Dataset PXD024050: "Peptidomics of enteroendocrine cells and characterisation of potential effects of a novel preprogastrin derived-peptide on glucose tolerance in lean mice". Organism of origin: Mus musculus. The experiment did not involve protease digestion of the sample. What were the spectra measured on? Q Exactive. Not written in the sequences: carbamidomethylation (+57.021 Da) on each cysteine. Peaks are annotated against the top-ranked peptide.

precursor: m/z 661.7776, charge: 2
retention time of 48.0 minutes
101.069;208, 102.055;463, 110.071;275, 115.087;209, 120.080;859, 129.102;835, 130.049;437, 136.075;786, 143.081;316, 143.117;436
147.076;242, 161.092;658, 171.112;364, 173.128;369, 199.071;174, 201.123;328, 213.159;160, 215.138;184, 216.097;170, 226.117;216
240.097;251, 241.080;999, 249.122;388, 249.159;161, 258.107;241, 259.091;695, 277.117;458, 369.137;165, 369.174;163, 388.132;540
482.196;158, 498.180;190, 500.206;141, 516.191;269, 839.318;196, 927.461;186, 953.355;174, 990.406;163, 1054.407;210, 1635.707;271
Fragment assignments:
mz,ion
161.092,y2 +AA
130.049,b1 +(ac)-S
259.091,b2 +E
388.132,b3 +E
516.191,b4 +Q
143.081,y2-H2O
241.080,b2-H2O
498.180,b4-H2O
102.055,a1
101.069,Q immonium
120.080,F immonium
Proposed peptide: (ac)-SEEQFGGDGAAAAA
Reliability: 90%
Modifications: acetylation on the N-terminus
Elemental formula: C54H79N15O24
Monoisotopic mass: 1321.5422 Da
Error: -1.2 ppm
Backbone bonds with an ion: 5 of 13
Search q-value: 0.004
Species: Mus musculus
Precursor neutral mass: 1321.541 Da